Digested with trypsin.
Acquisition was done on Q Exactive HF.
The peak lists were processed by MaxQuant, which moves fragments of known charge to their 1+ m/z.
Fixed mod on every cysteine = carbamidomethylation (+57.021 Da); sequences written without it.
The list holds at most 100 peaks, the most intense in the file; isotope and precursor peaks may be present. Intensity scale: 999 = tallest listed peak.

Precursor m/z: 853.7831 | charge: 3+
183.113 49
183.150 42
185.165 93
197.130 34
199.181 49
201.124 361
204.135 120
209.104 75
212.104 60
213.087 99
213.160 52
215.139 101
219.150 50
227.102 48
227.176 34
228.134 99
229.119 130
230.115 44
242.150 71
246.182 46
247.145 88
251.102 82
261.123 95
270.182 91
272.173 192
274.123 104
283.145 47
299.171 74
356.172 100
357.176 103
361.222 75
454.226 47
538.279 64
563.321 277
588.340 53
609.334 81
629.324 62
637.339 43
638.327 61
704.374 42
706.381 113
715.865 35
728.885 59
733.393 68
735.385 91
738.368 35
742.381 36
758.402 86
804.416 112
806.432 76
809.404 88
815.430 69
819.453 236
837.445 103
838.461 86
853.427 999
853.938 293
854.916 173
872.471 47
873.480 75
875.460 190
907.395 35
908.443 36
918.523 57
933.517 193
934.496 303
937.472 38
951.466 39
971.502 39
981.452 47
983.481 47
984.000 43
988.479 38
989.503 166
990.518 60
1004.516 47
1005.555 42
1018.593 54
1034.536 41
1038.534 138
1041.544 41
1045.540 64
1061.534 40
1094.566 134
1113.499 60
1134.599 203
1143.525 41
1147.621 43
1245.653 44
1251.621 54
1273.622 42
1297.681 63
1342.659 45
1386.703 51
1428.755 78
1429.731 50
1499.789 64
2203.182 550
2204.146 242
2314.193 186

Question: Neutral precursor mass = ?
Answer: The m/z less the proton mass (1.00728), all multiplied by 3, is 2558.327 Da.

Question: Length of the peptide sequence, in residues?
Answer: 23 residues long.

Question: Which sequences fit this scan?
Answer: DIQPDIQHLLLFHNAASLGDVSR [99%]

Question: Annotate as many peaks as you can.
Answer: 2203.182 = y(20); 201.124 = a(2); 875.460 = y(9); 2314.193 = y(21)-NH3; 989.503 = y(10); 229.119 = b(2); 804.416 = y(8); 357.176 = b(3); 361.222 = y(3); 733.393 = y(7); 1499.789 = y(14); 629.324 = y(6)-NH3; 1386.703 = y(13); 454.226 = b(4); 230.115 = y(4)-NH3²⁺; 704.374 = internal PDIQHL; 1273.622 = y(12); 971.502 = y(10)-H2O

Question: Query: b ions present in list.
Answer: b2, b3 and b4.

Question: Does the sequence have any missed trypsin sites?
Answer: Count: 0.

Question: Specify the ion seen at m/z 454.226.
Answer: m/z 454.226: b(4), the first 4 residues (DIQP), charge 1+.

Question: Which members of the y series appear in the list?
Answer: y3, y7, y8, y9, y10, y12, y13, y14 and y20.